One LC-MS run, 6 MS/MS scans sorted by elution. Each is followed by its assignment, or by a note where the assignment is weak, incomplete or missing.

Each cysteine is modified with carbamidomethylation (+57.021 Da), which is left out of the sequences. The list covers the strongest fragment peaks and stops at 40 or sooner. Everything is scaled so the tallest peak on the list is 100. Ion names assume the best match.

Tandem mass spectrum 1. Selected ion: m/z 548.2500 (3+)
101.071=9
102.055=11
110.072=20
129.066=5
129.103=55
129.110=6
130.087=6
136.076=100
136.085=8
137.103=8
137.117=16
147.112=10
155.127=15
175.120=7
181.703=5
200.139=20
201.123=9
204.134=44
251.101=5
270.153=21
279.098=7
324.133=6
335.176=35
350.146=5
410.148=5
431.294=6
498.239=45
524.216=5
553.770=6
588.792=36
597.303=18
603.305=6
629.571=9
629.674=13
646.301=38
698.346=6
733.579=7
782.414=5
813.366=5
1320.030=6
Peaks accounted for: 136.076 immonium Y; 129.103 y1-H2O; 498.239 y4; 204.134 y2; 335.176 y3; 200.139 b2; 597.303 y5; 102.055 immonium E; 147.112 y1; 201.123 internal-TV; 101.071 immonium Q; 698.346 y6; 130.087 y1-NH3; 813.366 y7
Peptide matches: {"AKEEQ[+0.9840]QDDTVYMGK": "45%", "AKEEQQ[+0.9840]DDTVYMGK": "40%", "AKEEQQDDTVYMGK as its M+1 isotope": "10%"}
Protein match: Dynactin subunit 1 (DCTN1, Q14203); Measured neutral mass: 1641.728 Da

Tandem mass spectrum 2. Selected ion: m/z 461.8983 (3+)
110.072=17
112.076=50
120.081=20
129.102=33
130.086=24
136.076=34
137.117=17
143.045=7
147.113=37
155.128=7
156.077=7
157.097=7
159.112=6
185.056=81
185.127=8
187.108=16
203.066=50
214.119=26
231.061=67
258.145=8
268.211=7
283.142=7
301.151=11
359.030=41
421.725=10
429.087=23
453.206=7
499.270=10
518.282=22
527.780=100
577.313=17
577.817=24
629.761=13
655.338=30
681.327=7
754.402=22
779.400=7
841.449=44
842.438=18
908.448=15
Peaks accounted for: 527.780 y9^2; 231.061 b2; 203.066 a2; 147.113 y1; 129.102 y1-H2O; 655.338 y5; 577.817 y10^2 isotope; 130.086 y1-NH3; 754.402 y6; 518.282 y4; 110.072 immonium H; 577.313 y10^2; 301.151 internal-GKN[+0.9840]; 499.270 y8^2; 258.145 y2-H2O; 157.097 internal-VG
Peptide matches: {"DDVGKN[+0.9840]VHELEK": "99%"}
PTMs: deamidation on N6; Calculated monoisotopic mass: 1382.6678 Da; Measured neutral mass: 1382.673 Da

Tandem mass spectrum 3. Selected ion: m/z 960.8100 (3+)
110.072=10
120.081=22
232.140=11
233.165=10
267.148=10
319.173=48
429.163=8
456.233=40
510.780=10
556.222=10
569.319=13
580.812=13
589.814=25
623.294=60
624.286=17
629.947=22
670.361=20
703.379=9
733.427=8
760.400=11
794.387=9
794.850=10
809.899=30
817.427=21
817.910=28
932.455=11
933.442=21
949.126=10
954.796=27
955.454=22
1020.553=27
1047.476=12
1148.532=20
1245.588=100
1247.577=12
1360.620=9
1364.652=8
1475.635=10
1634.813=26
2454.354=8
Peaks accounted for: 1245.588 y11; 623.294 y11^2; 319.173 y3; 456.233 y4; 817.910 b15^2; 954.796 p-NH3^3; 1020.553 b9; 1634.813 b15; 589.814 b11^2; 120.081 immonium F; 817.427 y7; 670.361 y6; 1148.532 y10; 580.812 b11-H2O^2; 569.319 y5; 1047.476 y9; 932.455 y8; 760.400 b14^2; 232.140 y2; 110.072 immonium H; 233.165 a2; 794.850 y14^2; 510.780 b9^2; 703.379 b13^2; 1360.620 y12; 794.387 b7; 429.163 internal-DPTD
Peptide matches: {"FLTHTHGLLGTLNNDPTDDFTLHSGR as its M+1 isotope": "90%"}
PTMs: none; Calculated monoisotopic mass: 2878.3998 Da; Protein match: Sushi domain-containing protein 2 (SUSD2, Q9UGT4); Measured neutral mass: 2879.408 Da (M+1 peak)

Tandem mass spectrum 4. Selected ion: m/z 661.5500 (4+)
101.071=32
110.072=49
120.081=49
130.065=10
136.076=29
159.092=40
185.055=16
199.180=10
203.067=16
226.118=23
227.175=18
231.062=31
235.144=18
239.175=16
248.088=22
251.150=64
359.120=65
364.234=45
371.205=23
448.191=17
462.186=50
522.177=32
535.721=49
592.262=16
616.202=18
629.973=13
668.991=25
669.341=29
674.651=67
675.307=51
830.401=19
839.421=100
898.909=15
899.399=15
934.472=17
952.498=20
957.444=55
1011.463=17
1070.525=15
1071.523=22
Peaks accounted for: 839.421 y7; 674.651 y17^3; 359.120 b3; 110.072 immonium H; 120.081 immonium F; 522.177 b4; 101.071 immonium Q; 231.062 b2; 136.076 immonium Y; 952.498 y8; 616.202 internal-PQCDD; 1011.463 y17^2; 203.067 a2; 898.909 y15^2
Peptide matches: {"DDQYVPQCDDLGHFIPLQCHGK as its M+1 isotope": "90%"}
PTMs: only the fixed ones; Calculated monoisotopic mass: 2641.1690 Da; Protein match: Nidogen-2 (NID2, Q14112); Measured neutral mass: 2642.171 Da (M+1 peak)

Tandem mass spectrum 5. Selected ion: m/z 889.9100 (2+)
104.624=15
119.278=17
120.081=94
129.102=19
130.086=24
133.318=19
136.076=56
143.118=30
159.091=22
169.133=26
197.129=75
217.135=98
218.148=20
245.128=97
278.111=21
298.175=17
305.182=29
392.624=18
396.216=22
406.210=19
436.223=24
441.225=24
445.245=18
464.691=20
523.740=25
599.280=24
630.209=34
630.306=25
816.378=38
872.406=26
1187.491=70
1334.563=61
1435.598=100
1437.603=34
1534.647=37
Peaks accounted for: 1435.598 y12; 217.135 a2; 245.128 b2; 120.081 immonium F; 197.129 internal-PV; 1187.491 y10; 1334.563 y11; 136.076 immonium Y; 816.378 y14^2; 305.182 y3; 169.133 internal-PV-CO; 872.406 y7; 599.280 y5; 436.223 y4; 130.086 y1-NH3; 218.148 y2; 129.102 y1-H2O; 445.245 b4; 298.175 internal-PVT
Peptide matches: {"FPVTFGEECLYMSAK": "99%"}
PTMs: only the fixed ones; Calculated monoisotopic mass: 1777.8055 Da; Protein match: Lymphocyte antigen 75 (LY75, O60449); Measured neutral mass: 1777.805 Da

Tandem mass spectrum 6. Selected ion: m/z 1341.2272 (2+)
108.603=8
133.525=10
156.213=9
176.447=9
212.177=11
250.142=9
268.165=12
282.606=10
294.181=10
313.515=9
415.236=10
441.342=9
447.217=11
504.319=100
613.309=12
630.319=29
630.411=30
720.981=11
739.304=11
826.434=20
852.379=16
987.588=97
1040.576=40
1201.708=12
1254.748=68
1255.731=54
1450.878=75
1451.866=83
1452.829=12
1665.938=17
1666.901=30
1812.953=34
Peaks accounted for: 504.319 y4; 987.588 y9; 1450.878 y14; 1254.748 y12; 1665.938 y16; 852.379 b8-NH3; 268.165 internal-PGL; 739.304 b7-NH3; 415.236 internal-PGLF; 294.181 y2
Peptide matches: {"EWATNPGLFSQPVPAVPVSSIPLFK": "90%"}
PTMs: none; Calculated monoisotopic mass: 2680.4265 Da; Protein match: NGFI-A-binding protein 2 (NAB2, Q15742); Measured neutral mass: 2680.440 Da

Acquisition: The sample under study is from Homo sapiens. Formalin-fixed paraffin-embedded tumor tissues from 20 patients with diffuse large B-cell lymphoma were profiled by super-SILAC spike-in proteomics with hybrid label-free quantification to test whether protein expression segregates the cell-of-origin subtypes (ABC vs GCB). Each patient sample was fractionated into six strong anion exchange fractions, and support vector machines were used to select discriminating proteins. Peptides were produced with trypsin as the protease. Fragmentation type: HCD.